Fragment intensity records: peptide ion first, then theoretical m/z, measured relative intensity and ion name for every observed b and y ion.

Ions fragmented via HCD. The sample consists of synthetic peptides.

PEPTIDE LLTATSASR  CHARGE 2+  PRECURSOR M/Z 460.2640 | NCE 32
175.119	15	y1
227.175	22	b2
262.151	1	y2
328.223	5	b3
333.188	3	y3
403.722	1	y8 2+
420.220	11	y4
521.268	31	y5
587.340	5	b6
592.305	23	y6
693.353	100	y7
806.437	10	y8

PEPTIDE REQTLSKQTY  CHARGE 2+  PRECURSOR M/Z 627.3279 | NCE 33
182.081	25	y1
283.129	26	y2
286.151	4	b2
411.187	6	y3
414.210	5	b3
422.238	2	b7 2+
486.267	56	b8 2+
515.257	11	b4
536.791	40	b9 2+
539.282	5	y4
626.314	5	y5
628.341	46	b5
715.373	54	b6
843.468	100	b7
971.527	24	b8

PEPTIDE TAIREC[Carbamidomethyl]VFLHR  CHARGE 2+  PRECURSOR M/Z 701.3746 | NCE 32
173.092	15	b2
175.119	100	y1
312.178	10	y2
425.262	8	y3
442.277	5	b4
571.320	5	b5
572.330	12	y4
614.319	6	b10 2+
615.332	4	y9 2+
650.851	6	y10 2+
731.350	5	b6
830.419	7	b7
831.429	19	y6
960.472	26	y7
977.487	12	b8
1090.571	30	b9
1227.630	28	b10
1229.657	12	y9